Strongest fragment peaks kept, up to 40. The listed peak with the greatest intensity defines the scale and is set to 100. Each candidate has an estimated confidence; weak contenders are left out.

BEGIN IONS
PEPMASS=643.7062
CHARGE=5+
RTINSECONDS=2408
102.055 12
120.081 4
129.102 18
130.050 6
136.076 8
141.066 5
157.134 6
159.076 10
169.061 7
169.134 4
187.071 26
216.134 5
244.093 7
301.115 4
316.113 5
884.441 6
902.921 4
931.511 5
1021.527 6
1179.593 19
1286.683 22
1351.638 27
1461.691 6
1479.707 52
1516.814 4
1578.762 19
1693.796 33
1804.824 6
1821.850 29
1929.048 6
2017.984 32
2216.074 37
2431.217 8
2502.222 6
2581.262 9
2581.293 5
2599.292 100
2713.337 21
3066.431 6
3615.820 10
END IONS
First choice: (+42.01)-SGEGENPASKPTPVQDVQGDGRWMSLHHR
Posterior probability: 0.99
PTMs: acetylation on the N-terminus
Matched intensity: 80%
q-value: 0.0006
Source protein: Platelet-activating factor acetylhydrolase IB subunit alpha1 (Pafah1b3, Q61205)
Observed mass: 3213.495 Da
Fragment assignments:
- 2599.29: y23
- 1479.71: y12
- 2216.07: y19
- 1693.80: y14
- 2017.98: y17
- 1821.85: y15
- 1351.64: y11
- 187.07: b2
- 2713.34: y24
- 1179.59: y9
- 1578.76: y13
- 102.06: a1
- 159.08: a2
- 2431.22: y21
- 169.06: b2-H2O
- 244.09: EN internal
- 130.05: b1
- 1804.82: y15-NH3
- 2502.22: y22
- 1461.69: y12-H2O
- 316.11: b3
- 2581.29: y23-H2O
- 216.13: SK internal
- 902.92: y15-NH3(2+)
- 301.12: GEN internal

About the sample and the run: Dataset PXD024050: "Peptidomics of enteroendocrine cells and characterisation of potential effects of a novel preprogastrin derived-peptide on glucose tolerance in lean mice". The sample was obtained from Mus musculus. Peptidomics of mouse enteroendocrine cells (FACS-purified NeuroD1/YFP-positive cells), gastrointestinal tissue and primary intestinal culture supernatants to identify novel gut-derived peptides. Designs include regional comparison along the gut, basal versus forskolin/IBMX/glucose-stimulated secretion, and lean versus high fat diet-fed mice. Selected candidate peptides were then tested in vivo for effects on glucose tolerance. Protease for the digest: trypsin. What were the spectra measured on? Q Exactive.